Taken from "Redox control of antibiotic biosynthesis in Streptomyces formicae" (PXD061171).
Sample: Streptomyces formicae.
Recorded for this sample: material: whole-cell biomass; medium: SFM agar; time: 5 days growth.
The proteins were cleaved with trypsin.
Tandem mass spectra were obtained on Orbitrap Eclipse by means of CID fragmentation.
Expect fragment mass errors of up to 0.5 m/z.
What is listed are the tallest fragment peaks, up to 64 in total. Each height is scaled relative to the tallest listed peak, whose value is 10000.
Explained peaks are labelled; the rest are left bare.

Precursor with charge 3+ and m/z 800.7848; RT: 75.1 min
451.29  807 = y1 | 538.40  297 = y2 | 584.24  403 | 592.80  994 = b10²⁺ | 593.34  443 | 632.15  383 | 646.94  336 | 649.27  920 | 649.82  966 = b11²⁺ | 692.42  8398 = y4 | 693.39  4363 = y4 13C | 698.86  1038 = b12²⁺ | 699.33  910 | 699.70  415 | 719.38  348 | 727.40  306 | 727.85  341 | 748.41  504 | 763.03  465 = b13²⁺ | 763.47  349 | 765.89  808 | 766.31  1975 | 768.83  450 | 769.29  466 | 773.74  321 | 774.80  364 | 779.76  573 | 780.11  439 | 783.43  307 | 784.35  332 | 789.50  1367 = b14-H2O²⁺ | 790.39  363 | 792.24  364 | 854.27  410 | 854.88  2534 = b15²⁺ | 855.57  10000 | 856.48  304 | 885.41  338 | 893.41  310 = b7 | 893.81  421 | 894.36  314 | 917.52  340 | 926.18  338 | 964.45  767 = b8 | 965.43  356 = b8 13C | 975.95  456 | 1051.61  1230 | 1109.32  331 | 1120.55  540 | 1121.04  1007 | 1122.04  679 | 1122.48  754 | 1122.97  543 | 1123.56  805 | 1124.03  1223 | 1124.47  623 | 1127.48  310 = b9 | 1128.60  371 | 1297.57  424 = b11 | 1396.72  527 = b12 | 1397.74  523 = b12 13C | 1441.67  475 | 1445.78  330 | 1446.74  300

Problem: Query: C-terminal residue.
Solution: Residue: lysine (K).

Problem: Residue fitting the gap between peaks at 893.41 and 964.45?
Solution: The spacing of 71.04 matches alanine (A), whose residue mass is 71.04.

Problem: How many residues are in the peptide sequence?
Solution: 19 residues long.

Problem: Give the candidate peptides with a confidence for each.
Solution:
* (tmtpro)-ATNASSGAYGLVQALPGSK(tmtpro) | 99%

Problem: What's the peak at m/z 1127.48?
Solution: m/z 1127.48 corresponds to b9, i.e. the first 9 residues (ATNASSGAY), charge 1+.

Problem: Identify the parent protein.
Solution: Putative secreted protein (KY5_5155, A0A291QFD7), residues 187 to 205.

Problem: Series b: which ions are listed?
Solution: b7, b8, b9, b10, b11, b12, b13 and b15.

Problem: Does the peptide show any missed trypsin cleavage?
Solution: No missed sites.